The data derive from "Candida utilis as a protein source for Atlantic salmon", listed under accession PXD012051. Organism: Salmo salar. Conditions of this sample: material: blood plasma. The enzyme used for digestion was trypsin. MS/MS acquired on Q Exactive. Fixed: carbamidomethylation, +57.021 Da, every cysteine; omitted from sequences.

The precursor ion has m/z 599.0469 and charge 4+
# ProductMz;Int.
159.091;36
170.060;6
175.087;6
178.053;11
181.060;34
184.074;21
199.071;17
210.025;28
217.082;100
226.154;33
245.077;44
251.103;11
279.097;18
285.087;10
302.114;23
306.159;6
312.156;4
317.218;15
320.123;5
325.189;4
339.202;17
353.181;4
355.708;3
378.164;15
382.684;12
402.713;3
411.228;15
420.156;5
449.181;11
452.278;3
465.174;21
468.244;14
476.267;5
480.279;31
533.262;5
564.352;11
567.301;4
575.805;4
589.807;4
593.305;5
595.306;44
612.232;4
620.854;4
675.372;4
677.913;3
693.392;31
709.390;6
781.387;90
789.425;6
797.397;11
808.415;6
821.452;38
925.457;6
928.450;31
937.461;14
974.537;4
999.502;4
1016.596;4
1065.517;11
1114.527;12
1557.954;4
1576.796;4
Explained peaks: a2 (217.082) | y6 (781.387) | b2 (245.077) | y5 (595.306) | imm(W) (159.091) | internal-PK (226.154) | y4 (480.279) | internal-PKPQLE (693.392) | y7 (928.450) | internal-WD (302.114) | internal-WDY (465.174) | internal-DY (279.097) | internal-PQL (339.202) | internal-DYV (378.164) | y3 (317.218) | b8 (937.461) | internal-PQLE (468.244) | y9 (1114.527) | y6-NH3^2 (382.684) | b9 (1065.517) | internal-FWD (449.181) | internal-DY-CO (251.103) | internal-PKPQL (564.352) | b7 (808.415) | internal-PQLEQL (709.390) | b9^2 (533.262) | y8 (999.502) | b10^2 (589.807)
Best match: DEPKPQLEQLTDAFWDYVAK [99%]
PTMs: none; Monoisotopic mass: 2392.1587 Da; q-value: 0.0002; Measured neutral mass: 2392.158 Da; Residues the ladder does not order: D1-E2, P3-L7, V18-K20